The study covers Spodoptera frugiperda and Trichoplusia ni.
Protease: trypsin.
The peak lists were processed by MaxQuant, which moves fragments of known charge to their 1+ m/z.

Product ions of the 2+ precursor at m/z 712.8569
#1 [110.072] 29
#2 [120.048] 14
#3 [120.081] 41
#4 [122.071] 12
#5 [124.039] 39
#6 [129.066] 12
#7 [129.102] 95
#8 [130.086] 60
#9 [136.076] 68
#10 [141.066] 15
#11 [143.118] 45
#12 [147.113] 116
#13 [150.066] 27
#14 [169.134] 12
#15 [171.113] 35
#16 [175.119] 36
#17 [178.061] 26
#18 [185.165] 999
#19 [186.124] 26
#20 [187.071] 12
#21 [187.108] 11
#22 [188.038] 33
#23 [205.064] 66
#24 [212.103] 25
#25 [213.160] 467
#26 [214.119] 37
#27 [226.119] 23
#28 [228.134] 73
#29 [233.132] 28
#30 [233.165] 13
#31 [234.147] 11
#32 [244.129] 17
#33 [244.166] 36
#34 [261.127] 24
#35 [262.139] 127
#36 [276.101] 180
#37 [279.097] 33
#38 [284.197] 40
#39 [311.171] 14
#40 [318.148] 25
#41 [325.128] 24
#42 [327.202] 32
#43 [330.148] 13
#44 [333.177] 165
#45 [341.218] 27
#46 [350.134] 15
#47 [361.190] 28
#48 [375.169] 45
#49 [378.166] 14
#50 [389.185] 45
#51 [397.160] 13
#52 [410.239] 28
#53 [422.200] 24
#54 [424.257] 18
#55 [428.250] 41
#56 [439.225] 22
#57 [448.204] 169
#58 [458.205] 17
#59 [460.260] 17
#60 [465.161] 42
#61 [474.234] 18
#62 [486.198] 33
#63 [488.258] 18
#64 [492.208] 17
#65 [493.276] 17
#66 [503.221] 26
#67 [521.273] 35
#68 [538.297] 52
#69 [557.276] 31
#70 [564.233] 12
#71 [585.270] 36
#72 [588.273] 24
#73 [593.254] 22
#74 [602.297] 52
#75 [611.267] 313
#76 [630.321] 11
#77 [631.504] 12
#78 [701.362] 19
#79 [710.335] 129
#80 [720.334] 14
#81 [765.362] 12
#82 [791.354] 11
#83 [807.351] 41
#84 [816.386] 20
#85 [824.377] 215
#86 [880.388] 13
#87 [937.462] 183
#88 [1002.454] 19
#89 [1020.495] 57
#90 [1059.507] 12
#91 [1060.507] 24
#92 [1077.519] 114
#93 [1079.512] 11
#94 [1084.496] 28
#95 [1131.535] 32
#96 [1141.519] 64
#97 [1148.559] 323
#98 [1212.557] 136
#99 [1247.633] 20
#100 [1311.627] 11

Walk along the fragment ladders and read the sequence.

The precursor's neutral mass is 1423.699 Da, given m/z 712.8569 and charge 2+.

y ions read from the C-terminal end; the starting point is water plus a proton (19.018):
y1 147.113: +128.095 = K
y2 262.139: +115.026 = D
y3 333.177: +71.038 = A
y4 448.204: +115.027 = D
y5 611.267: +163.063 = Y
y6 710.335: +99.068 = V
y7 824.377: +114.042 = N
y8 937.462: +113.085 = L/I
y9 1084.496: +147.034 = M(+15.99)
y10 1141.519: +57.023 = G
y11 1212.557: +71.038 = A
y12 1311.627: +99.070 = V
What is left from the last y ion to MH+: 113.08 = L/I

b ions, from the N-terminus, starting at a proton (1.007):
b2 213.160: +212.153 = a gap (could be L/I + V, in either order)
b3 284.197: +71.037 = A
b4 341.218: +57.021 = G
b5 488.258: +147.040 = M(+15.99)

Match: IVAGM(+15.99)LNVYDADK, calculated mass 1423.702 Da. The ladders do not distinguish L from I.

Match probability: 99%
Peak labels: 147.113 [y1], 262.139 [y2], 333.177 [y3], 448.204 [y4], 611.267 [y5], 710.335 [y6], 824.377 [y7], 937.462 [y8], 1084.496 [y9], 1141.519 [y10], 1212.557 [y11], 1311.627 [y12], 213.160 [b2], 284.197 [b3], 341.218 [b4], 488.258 [b5], 129.102 [y1-H2O], 130.086 [y1-NH3], 244.129 [y2-H2O], 593.254 [y5-H2O], 807.351 [y7-NH3], 1020.495 [y9-CH4SO], 1077.519 [y10-CH4SO], 1148.559 [y11-CH4SO], 1247.633 [y12-CH4SO], 424.257 [b5-CH4SO], 185.165 [a2], 460.260 [a5], 129.066 [int. AG], 143.118 [int. VA-CO], 171.113 [int. VA], 186.124 [int. NV-CO], 187.071 [int. DA], 205.064 [int. GM(+15.99)], 214.119 [int. NV], 228.134 [int. LN], 233.132 [int. M(+15.99)L-CO], 261.127 [int. M(+15.99)L], 276.101 [int. AGM(+15.99)], 279.097 [int. YD], 318.148 [int. GM(+15.99)L], 327.202 [int. LNV], 350.134 [int. YDA], 375.169 [int. M(+15.99)LN], 378.166 [int. VYD], 389.185 [int. AGM(+15.99)L], 465.161 [int. YDAD], 474.234 [int. M(+15.99)LNV], 492.208 [int. NVYD], 136.076 [immonium Y]